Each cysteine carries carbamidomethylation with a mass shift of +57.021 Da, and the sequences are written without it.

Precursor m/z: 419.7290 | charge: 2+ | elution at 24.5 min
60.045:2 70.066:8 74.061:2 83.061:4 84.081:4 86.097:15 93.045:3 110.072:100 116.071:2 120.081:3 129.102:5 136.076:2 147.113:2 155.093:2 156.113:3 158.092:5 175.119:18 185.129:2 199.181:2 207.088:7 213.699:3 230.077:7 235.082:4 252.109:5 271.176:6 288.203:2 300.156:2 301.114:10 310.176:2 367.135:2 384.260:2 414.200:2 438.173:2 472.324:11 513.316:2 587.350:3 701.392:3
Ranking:
* HNDALLR (very strong, 99%)
Monoisotopic mass: 837.4457 Da
Explained intensity: 78%
Backbone bonds with an ion: 6 of 6
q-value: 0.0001
From protein: ADP-ribosylation factor guanine nucleotide-exchange factor SEC7 (SEC7, P11075)
Residues: 1520-1526
Observed mass: 837.443 Da
Fragment assignments: imm(H) = 110.072 | y1 = 175.119 | imm(L/I) = 86.097 | y4 = 472.324 | int(NDA) = 301.114 | int(ND) = 230.077 | y2-NH3 = 271.176 | b2 = 252.109 | y1-NH3 = 158.092 | b2-NH3 = 235.082 | y6 = 701.392 | y5 = 587.350 | y2 = 288.203 | int(DAL) = 300.156 | y3-NH3 = 384.260 | int(AL) = 185.129 | b3 = 367.135 | int(NDAL) = 414.200 | b4 = 438.173

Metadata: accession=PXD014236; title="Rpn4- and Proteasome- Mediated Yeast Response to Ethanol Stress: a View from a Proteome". Species of origin: Saccharomyces cerevisiae. Peptides were generated by digestion with trypsin. Analysis was carried out on Q Exactive HF.